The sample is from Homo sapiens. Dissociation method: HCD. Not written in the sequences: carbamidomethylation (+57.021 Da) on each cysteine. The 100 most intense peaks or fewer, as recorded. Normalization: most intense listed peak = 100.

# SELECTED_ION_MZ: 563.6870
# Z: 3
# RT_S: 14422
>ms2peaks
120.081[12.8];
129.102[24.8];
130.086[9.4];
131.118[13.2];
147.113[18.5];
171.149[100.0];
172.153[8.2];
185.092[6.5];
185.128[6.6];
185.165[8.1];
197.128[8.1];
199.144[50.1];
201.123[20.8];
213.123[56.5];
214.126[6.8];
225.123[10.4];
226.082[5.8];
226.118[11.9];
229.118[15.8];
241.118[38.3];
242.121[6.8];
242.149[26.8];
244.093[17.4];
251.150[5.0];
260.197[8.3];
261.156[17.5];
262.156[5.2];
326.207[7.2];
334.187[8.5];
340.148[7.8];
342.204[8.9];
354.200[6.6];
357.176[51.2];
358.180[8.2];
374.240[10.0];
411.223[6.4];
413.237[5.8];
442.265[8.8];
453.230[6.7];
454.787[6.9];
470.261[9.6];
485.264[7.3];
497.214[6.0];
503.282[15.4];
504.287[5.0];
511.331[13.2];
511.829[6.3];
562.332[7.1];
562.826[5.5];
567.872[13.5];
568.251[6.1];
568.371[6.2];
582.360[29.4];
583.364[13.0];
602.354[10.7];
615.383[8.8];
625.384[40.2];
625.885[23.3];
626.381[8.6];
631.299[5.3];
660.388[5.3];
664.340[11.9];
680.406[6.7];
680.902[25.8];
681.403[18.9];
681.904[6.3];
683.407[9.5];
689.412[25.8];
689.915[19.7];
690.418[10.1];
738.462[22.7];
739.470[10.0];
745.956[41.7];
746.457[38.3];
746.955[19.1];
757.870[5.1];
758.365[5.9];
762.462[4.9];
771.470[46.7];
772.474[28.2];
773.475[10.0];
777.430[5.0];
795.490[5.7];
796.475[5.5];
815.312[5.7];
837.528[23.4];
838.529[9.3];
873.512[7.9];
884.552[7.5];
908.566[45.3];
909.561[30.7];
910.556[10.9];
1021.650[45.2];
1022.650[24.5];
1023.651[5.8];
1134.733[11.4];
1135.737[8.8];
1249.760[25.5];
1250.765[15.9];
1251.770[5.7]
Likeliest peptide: VVLQDILAVRPPQIK 0.99
Modified residues: none
Formula: C78H137N21O20
Calculated mass: 1688.0349 Da
Precursor mass error: +2.5 ppm
Matched intensity: 68%
Bonds covered: 12 of 14
Species: Homo sapiens
Observed mass: 1688.039 Da
Annotation:
ion	m/z
y1-H2O	129.102
y1-NH3	130.086
y1	147.113
a2	171.149
a2 13C	172.153
internal LA	185.128
b2	199.144
internal DI-CO	201.123
internal PQ	226.118
internal DI	229.118
internal LQ	242.149
internal QD	244.093
y2	260.197
internal DIL	342.204
internal LQD	357.176
internal LQD 13C	358.180
internal DILA	413.237
y8^2+	454.787
internal LQDI	470.261
y9^2+	511.331
y9^2+ 13C	511.829
y10^2+	567.872
y10^2+ 13C	568.371
y5	582.360
y5 13C	583.364
y11^2+	625.384
y11^2+ 13C	625.885
y11^2+ 13C2	626.381
y12-H2O^2+	680.406
y12-NH3^2+	680.902
y12-NH3^2+ 13C	681.403
y12-NH3^2+ 13C2	681.904
y12^2+	689.412
y12^2+ 13C	689.915
y12^2+ 13C2	690.418
y6	738.462
y6 13C	739.470
y13^2+	745.956
y13^2+ 13C	746.457
y13^2+ 13C2	746.955
y14^2+	795.490
y7	837.528
y7 13C	838.529
y8	908.566
y8 13C	909.561
y9	1021.650
y9 13C	1022.650
y9 13C2	1023.651
y10	1134.733
y10 13C	1135.737
y11	1249.760
y11 13C	1250.765
y11 13C2	1251.770